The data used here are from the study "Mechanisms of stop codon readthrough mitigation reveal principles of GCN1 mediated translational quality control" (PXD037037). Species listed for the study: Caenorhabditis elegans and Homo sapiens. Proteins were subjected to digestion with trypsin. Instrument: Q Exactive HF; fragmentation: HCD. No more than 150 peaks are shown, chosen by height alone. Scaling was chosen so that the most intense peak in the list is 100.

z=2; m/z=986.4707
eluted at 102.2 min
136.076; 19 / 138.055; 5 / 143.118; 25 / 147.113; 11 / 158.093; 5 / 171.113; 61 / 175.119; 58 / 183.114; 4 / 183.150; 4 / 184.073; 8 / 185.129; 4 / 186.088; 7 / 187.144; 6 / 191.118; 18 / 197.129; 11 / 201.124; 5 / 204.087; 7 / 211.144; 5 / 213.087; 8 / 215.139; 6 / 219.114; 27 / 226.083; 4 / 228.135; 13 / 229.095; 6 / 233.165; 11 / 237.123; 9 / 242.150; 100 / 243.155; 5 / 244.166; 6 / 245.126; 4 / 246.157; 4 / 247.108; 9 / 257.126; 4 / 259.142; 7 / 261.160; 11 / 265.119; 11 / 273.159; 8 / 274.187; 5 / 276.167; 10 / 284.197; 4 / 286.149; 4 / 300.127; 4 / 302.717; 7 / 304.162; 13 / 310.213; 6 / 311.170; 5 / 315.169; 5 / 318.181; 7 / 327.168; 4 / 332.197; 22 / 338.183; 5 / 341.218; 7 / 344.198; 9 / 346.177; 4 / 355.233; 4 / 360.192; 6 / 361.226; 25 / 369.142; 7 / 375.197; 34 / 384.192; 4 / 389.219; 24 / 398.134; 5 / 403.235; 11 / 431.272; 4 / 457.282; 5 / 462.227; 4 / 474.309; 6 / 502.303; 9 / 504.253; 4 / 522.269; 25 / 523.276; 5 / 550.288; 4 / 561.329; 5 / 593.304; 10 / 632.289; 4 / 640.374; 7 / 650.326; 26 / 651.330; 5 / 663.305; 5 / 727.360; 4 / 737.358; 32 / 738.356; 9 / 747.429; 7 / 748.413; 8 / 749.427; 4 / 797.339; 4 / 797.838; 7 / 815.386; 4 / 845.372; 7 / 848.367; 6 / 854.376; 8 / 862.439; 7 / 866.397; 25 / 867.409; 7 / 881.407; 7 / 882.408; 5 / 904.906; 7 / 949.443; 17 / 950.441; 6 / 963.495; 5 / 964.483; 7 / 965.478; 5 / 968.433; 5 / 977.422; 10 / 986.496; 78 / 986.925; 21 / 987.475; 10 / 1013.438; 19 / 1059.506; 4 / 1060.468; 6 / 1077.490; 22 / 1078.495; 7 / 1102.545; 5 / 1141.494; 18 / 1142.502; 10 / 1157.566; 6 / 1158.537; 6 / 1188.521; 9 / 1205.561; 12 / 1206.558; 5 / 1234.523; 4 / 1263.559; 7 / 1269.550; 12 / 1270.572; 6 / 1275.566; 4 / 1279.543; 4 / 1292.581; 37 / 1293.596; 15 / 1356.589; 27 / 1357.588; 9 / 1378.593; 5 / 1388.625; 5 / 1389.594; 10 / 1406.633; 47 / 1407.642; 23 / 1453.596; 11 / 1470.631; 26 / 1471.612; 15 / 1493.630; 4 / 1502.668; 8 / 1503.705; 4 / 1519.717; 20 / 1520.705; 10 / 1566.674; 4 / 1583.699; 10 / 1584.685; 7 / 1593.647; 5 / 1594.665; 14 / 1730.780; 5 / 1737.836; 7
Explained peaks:
m/z 242.150: b3
m/z 171.113: b2
m/z 175.119: y1
m/z 1406.633: y13-CH4SO
m/z 1292.581: y12-CH4SO
m/z 375.197: y3
m/z 737.358: y7
m/z 219.114: internal AF
m/z 1356.589: y12
m/z 1470.631: y13
m/z 650.326: y6
m/z 522.269: y4
m/z 361.226: a4
m/z 866.397: y8
m/z 143.118: a2
m/z 389.219: b4
m/z 1407.642: y13-CH4SO isotope
m/z 1077.490: y10-CH4SO
m/z 332.197: internal AFL
m/z 1519.717: y14-CH4SO
m/z 1013.438: y9
m/z 191.118: internal AF-CO
m/z 1141.494: y10
m/z 949.443: y9-CH4SO
m/z 228.135: internal LN
m/z 304.162: y2
m/z 1269.550: y11
m/z 1205.561: y11-CH4SO
m/z 261.160: internal FL
m/z 233.165: internal FL-CO
m/z 1453.596: y13-NH3
m/z 1583.699: y14
m/z 1142.502: y10 isotope
m/z 593.304: y5
m/z 502.303: b5
m/z 1357.588: y12 isotope
m/z 738.356: y7 isotope
m/z 318.181: internal VAF
m/z 1078.495: y10-CH4SO isotope
m/z 474.309: a5
m/z 950.441: y9-CH4SO isotope
m/z 315.169: internal LNS
m/z 1730.780: y15
m/z 1206.558: y11-CH4SO isotope
m/z 523.276: y4 isotope
m/z 158.093: y1-NH3
m/z 651.330: y6 isotope
m/z 243.155: b3 isotope
m/z 1566.674: y14-NH3
m/z 257.126: internal QQ
m/z 286.149: y2-H2O
m/z 504.253: y4-H2O
What it could be:
1. AVAFLNSQQM[Oxidation]ESGAFAER - 99%
Modified residues: oxidation on M10 | Precursor error: +5.7 ppm | Explained intensity: 57% | Backbone bonds with an ion: 16 of 17 | Protein match: TEP1-F (tep-1, Q7YTU0) | Neutral mass: 1970.927 Da | Order not shown by the fragments: A1-V2